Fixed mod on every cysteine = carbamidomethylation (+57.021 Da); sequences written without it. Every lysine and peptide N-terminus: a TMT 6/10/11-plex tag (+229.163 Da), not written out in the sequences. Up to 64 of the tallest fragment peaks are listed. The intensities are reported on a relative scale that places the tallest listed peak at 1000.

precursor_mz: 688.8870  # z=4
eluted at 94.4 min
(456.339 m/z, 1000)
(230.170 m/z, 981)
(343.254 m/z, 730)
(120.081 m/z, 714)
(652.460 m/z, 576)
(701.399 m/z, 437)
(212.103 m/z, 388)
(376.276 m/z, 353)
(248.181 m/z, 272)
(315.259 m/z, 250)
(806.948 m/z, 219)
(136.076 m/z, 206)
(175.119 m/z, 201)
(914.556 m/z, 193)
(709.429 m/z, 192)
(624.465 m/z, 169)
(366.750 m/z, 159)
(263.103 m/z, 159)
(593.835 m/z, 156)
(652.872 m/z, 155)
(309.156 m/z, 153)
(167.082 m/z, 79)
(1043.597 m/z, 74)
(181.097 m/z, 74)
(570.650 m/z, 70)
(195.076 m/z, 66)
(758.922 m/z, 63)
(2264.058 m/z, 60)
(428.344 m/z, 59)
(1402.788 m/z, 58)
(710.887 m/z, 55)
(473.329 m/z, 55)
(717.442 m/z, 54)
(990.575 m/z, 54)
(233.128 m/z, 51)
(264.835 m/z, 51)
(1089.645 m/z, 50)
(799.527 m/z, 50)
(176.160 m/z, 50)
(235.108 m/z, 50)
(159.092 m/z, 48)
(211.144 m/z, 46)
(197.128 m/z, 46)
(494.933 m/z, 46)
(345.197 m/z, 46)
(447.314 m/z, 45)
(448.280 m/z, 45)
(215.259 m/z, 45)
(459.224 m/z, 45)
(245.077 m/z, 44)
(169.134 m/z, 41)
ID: ILPVFDEPPNPTNVEESLKR
How sure: 99%
Alternative assignments: none in contention
PTMs: only the fixed ones
Error: -0.9 ppm
Share of listed intensity explained: 78%
Backbone bonds with an ion: 13 of 19
Protein's organism: Mus musculus
Labelled peaks: 456.34 (b2), 230.17 (tag ion), 343.25 (b1), 120.08 (immonium F), 652.46 (b4), 701.40 (y10++), 212.10 (internal-PN), 315.26 (a1), 806.95 (y12++), 175.12 (y1), 914.56 (b6), 624.47 (a4), 366.75 (y4++), 263.10 (internal-FD), 593.84 (y8-NH3++), 652.87 (y9++), 309.16 (internal-PPN), 1043.60 (b7), 570.65 (y13+++), 428.34 (a2), 990.58 (y6), 1089.65 (y7), 799.53 (b5), 235.11 (internal-FD-CO), 211.14 (internal-LP), 197.13 (internal-PV), 459.22 (internal-PVFD), 245.08 (internal-DE), 169.13 (internal-PV-CO)

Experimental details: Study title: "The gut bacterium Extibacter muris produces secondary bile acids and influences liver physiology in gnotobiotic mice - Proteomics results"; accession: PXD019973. Sample source (organism): Mus musculus. Experimental condition: material: liver. Protease used: trypsin. Acquisition was done on Q Exactive HF.